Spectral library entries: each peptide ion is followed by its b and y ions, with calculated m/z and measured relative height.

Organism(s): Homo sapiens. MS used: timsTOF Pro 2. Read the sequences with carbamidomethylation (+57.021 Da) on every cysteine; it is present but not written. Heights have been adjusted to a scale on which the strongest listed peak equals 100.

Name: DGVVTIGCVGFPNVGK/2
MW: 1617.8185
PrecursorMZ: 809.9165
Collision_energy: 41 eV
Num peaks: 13
272.124 44 b3+
472.240 52 b5+
514.298 100 y5+
585.324 47 b6+
642.346 25 b7+
661.367 44 y6+
718.388 57 y7+
817.457 36 y8+
977.487 31 y9+
1034.509 72 y10+
1105.535 40 b11+
1147.593 68 y11+
1248.641 54 y12+

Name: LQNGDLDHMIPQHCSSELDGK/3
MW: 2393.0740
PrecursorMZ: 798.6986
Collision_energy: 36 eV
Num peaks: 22
319.161 79 y3+
432.245 72 y4+
447.209 97 b8++
516.724 70 y9++
528.241 97 b5+
580.754 69 y10++
629.280 57 y11++
641.325 29 b6+
735.352 56 y7+
750.357 58 b13++
751.342 22 y13++
819.872 100 y14++
830.372 45 b14++
877.385 21 y15++
895.383 57 y8+
991.441 50 y17++
1024.452 12 b9+
1032.442 32 y9+
1076.973 67 y19++
1137.536 24 b10+
1257.553 7 y11+
1362.647 23 b12+

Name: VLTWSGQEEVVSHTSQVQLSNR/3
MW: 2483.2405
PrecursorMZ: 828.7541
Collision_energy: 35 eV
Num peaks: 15
314.207 43 b3+
587.319 47 b5+
678.355 77 y12++
716.405 59 y6+
726.859 62 b13++
844.464 33 y7+
856.932 59 y15++
920.961 80 y16++
931.496 24 y8+
949.472 62 y17++
992.988 100 y18++
1032.543 28 y9+
1086.027 46 y19++
1136.551 95 y20++
1169.602 23 y10+

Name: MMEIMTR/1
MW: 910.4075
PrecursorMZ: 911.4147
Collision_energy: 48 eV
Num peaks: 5
392.131 96 b3+
505.215 55 b4+
520.291 100 y4+
636.255 63 b5+
649.334 69 y5+

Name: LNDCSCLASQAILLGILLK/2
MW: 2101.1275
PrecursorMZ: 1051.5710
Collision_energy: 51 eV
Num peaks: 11
373.281 70 y3+
543.386 100 y5+
656.471 54 y6+
769.555 75 y7+
863.339 41 b7+
882.639 21 y8+
934.376 87 b8+
953.676 46 y9+
1081.734 85 y10+
1168.766 63 y11+
1239.803 9 y12+

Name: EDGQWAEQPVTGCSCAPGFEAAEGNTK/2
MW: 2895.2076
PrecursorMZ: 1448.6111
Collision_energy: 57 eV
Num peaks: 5
616.236 96 b5+
687.273 89 b6+
690.342 100 y7+
816.316 88 b7+
944.374 59 b8+

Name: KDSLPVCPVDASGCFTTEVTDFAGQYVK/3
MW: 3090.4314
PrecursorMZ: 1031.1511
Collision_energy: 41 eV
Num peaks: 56
246.181 50 y2+
331.161 26 b3+
409.245 62 y3+
444.245 90 b4+
537.303 25 y4+
541.298 13 b5+
556.276 28 b10++
564.290 31 y10++
591.795 44 b11++
594.325 100 y5+
635.311 37 b12++
640.366 43 b6+
663.822 24 b13++
665.362 39 y6+
679.335 31 y12++
729.859 21 y13++
743.837 53 b14++
800.397 47 b7+
803.393 43 y14++
812.430 40 y7+
817.371 25 b15++
867.895 21 b16++
883.409 23 y15++
897.450 26 b8+
911.919 49 y16++
918.419 61 b17++
927.457 18 y8+
955.435 30 y17++
982.940 61 b18++
990.954 33 y18++
996.518 45 b9+
1028.505 57 y9+
1032.474 69 b19++
1048.468 33 y19++
1082.998 44 b20++
1111.545 15 b10+
1127.573 51 y10+
1140.512 12 b21++
1146.528 17 y21++
1182.582 15 b11+
1214.046 24 b22++
1226.543 38 y22++
1249.564 36 b23++
1256.616 20 y11+
1269.614 23 b12+
1276.078 30 y23++
1278.075 28 b24++
1324.604 10 y24++
1326.636 23 b13+
1342.104 32 b25++
1357.663 2 y12+
1423.636 20 b26++
1424.662 30 y26++
1458.711 13 y13+
1473.170 22 b27++
1486.667 10 b14+

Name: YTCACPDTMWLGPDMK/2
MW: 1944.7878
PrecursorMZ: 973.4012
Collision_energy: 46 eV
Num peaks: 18
393.180 63 y3+
425.149 53 b3+
490.233 32 y4+
496.186 98 b4+
547.254 100 y5+
656.217 60 b5+
660.339 37 y6+
846.418 63 y7+
868.296 82 b7+
969.344 38 b8+
977.458 41 y8+
1078.506 42 y9+
1100.385 23 b9+
1193.533 23 y10+
1290.586 38 y11+
1450.616 54 y12+
1456.569 41 b12+
1521.653 24 y13+

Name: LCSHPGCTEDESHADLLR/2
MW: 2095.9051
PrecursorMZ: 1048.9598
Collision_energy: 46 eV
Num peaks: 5
498.213 100 b4+
811.442 38 y7+
1042.408 26 b9+
1445.633 50 y12+
1599.707 64 y14+

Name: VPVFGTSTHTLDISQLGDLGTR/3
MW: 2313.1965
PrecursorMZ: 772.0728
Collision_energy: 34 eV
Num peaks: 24
296.197 56 b3+
430.235 59 y8++
446.272 41 y4+
561.299 68 y5+
618.321 49 y6+
628.320 88 b12++
684.862 75 b13++
694.873 53 y13++
728.378 60 b14++
731.405 69 y7+
792.407 64 b15++
857.442 62 y16++
859.463 30 y8+
907.966 47 y17++
936.477 100 y18++
946.495 52 y9+
1010.011 40 y19++
1059.545 47 y20++
1059.579 36 y10+
1108.071 10 y21++
1174.606 45 y11+
1255.632 5 b12+
1287.690 34 y12+
1388.738 37 y13+

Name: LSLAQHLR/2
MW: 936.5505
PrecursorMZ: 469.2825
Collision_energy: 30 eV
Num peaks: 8
288.203 28 y2+
385.245 18 b4+
425.262 44 y3+
553.320 41 y4+
624.358 78 y5+
650.362 19 b6+
737.442 100 y6+
824.474 29 y7+

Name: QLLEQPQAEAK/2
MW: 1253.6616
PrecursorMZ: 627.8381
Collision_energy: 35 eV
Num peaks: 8
418.230 64 y4+
484.277 56 b4+
546.288 13 y5+
643.341 100 y6+
771.400 39 y7+
900.442 21 y8+
1013.526 30 y9+
1126.610 46 y10+

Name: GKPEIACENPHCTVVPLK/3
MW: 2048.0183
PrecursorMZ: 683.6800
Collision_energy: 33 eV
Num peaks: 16
357.250 67 y3+
412.219 58 b4+
456.318 46 y4+
477.266 54 y8++
656.434 15 y6+
727.350 69 y12++
747.827 18 b13++
762.869 43 y13++
797.361 51 b14++
816.465 84 y7+
819.411 87 y14++
846.895 27 b15++
932.458 100 y16++
953.524 46 y8+
1050.576 56 y9+
1453.693 12 y12+

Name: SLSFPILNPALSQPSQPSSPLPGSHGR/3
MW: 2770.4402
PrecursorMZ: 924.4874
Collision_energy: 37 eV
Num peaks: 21
288.155 49 b3+
435.224 35 b4+
546.283 53 y11++
610.313 50 y12++
645.361 22 b6+
702.355 77 y14++
723.390 25 y7+
758.445 35 b7+
766.384 40 y15++
809.900 48 y16++
820.442 46 y8+
872.488 40 b8+
950.487 100 y19++
994.506 35 y10+
1007.509 40 y20++
1064.051 29 y21++
1091.559 32 y11+
1169.119 53 y23++
1286.169 51 y25++
1306.650 50 y13+
1403.703 22 y14+